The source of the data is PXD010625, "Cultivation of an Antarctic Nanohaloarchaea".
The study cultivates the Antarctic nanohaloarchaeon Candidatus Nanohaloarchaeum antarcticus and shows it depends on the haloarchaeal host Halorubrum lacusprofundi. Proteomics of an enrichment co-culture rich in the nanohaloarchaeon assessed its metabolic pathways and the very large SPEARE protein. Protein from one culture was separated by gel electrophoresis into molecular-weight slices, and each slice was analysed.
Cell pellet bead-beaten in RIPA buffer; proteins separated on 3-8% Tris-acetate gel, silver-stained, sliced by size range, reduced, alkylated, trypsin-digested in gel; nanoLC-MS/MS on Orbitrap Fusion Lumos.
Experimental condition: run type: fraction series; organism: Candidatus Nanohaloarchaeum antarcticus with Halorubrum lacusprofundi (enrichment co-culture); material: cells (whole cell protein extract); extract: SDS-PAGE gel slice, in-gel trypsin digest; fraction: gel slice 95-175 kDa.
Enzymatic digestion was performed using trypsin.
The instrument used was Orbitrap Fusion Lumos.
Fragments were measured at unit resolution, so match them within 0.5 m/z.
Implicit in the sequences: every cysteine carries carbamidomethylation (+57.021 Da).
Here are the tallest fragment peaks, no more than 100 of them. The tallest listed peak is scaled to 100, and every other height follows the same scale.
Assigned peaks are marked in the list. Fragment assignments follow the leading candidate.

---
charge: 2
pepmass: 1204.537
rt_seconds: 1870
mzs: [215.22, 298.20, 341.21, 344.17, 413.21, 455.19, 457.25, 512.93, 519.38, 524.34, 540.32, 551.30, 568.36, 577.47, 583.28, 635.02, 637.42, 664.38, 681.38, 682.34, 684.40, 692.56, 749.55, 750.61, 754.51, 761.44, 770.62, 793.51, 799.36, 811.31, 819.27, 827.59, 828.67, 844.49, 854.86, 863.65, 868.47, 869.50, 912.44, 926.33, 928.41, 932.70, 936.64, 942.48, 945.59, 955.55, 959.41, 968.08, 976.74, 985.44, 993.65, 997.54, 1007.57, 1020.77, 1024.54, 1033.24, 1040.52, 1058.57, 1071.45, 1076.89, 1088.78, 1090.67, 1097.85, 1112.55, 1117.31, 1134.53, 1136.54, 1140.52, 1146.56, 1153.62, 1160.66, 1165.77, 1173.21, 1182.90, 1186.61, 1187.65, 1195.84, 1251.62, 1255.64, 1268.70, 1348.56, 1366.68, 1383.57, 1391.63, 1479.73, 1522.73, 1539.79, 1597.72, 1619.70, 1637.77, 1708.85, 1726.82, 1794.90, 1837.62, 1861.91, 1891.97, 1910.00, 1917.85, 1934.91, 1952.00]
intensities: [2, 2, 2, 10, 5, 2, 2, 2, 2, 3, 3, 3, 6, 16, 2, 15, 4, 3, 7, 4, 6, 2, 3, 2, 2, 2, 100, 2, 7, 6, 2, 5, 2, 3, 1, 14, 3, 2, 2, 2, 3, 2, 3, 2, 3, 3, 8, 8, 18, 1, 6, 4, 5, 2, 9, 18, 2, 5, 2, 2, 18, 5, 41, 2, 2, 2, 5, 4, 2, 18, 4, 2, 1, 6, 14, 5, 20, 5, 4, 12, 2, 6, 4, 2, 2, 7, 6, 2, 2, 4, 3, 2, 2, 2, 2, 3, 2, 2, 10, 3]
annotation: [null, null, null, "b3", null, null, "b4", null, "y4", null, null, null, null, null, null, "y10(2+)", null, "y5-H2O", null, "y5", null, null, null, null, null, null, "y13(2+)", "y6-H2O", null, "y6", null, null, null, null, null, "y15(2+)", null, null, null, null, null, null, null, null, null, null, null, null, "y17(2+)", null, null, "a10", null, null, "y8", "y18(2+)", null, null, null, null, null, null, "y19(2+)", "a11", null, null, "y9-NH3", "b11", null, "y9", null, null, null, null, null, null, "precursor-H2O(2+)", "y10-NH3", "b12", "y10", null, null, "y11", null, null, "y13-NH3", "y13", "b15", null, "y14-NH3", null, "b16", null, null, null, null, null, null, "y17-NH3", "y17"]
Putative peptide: VDELPEADGVDDEGREYWTGR [secure, 99%]
Mods: none
Chemical formula: C102H150N28O40
Calculated monoisotopic mass: 2407.0564 Da
Cleavages seen: 12 of 20
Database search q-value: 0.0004
Precursor neutral mass: 2407.059 Da